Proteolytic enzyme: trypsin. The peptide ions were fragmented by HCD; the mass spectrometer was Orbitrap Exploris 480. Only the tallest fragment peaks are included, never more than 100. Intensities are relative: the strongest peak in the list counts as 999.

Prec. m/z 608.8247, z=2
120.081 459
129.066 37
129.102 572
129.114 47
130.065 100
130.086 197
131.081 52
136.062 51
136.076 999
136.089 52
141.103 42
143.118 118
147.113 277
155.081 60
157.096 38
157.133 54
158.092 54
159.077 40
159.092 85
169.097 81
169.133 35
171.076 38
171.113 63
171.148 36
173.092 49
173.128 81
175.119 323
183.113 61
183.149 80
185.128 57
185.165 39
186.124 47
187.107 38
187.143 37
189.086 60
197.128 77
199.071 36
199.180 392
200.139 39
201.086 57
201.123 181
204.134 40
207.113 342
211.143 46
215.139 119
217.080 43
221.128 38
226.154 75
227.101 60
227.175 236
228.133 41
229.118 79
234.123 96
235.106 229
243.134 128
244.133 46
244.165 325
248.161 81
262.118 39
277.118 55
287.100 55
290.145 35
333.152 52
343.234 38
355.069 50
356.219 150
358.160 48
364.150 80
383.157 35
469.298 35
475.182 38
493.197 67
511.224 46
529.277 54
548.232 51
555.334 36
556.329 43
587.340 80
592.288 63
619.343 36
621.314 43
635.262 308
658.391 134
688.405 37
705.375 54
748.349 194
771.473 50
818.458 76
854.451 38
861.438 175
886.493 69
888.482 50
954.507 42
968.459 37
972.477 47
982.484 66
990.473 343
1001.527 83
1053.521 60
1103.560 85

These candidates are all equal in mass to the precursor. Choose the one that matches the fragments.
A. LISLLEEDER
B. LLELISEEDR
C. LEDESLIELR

Answer: B (LLELISEEDR).

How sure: 99%
Ion assignments:
175.119 y1+ +R
290.145 y2+ +D
548.232 y4+ +EE
635.262 y5+ +S
748.349 y6+ +I
861.438 y7+ +L
990.473 y8+ +E
1103.560 y9+ +L
227.175 b2+ +LL
356.219 b3+ +E
469.298 b4+ +L
158.092 y1-NH3+
199.180 a2+
129.114 imm R
Likely interfering peptide: YAESFEFVPK/2 at m/z 608.80, with y1+ 147.113, b2+ 235.106, y2+ 244.165, y3+ 343.234, b3+ 364.150, y5+ 619.343, y8+ 982.484, y9+ 1053.521